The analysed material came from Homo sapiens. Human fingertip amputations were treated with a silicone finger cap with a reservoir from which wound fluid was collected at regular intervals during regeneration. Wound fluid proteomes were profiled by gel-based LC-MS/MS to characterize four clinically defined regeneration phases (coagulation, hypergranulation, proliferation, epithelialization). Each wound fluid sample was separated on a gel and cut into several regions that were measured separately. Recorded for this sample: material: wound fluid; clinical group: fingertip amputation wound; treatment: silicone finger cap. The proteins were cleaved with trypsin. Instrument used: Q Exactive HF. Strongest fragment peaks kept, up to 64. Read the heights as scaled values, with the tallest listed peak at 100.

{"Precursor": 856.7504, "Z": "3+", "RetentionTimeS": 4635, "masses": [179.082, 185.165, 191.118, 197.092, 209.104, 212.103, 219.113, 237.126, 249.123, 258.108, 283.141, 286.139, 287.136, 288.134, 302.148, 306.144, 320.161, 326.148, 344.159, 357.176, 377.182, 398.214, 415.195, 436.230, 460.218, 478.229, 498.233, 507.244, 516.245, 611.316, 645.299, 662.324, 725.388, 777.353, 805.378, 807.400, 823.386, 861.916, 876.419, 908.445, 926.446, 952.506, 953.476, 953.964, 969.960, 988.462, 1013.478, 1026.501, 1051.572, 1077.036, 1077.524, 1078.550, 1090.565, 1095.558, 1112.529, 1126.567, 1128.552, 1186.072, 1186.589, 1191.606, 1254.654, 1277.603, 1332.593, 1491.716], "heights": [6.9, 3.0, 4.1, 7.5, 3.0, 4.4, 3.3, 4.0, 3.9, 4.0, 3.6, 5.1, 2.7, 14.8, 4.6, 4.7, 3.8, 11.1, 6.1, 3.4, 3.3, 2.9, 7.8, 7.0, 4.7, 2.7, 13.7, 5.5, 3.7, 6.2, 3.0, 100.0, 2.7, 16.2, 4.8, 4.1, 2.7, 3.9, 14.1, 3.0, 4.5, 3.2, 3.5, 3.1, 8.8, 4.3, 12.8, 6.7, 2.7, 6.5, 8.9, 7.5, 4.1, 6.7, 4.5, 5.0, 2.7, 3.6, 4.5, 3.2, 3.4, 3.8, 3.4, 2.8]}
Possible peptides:
  [+26.0157]-GAFASLSELHC[+57.0215]DKLHVDPENFR	35%
Neutral mass: 2567.229 Da
Marked peaks: internal AF-CO = 191.118 | internal AF = 219.113 | y4++ = 283.141 | internal FAS-H2O = 288.134 | b3 = 302.148 | internal FAS = 306.144 | internal AFAS = 377.182 | y3 = 436.230 | b5 = 460.218 | y8-H2O++ = 498.233 | y8++ = 507.244 | y5-NH3 = 645.299 | y5 = 662.324 | y6 = 777.353 | y7 = 876.419 | b17++ = 953.964 | y8 = 1013.478 | y9 = 1126.567 | y10 = 1254.654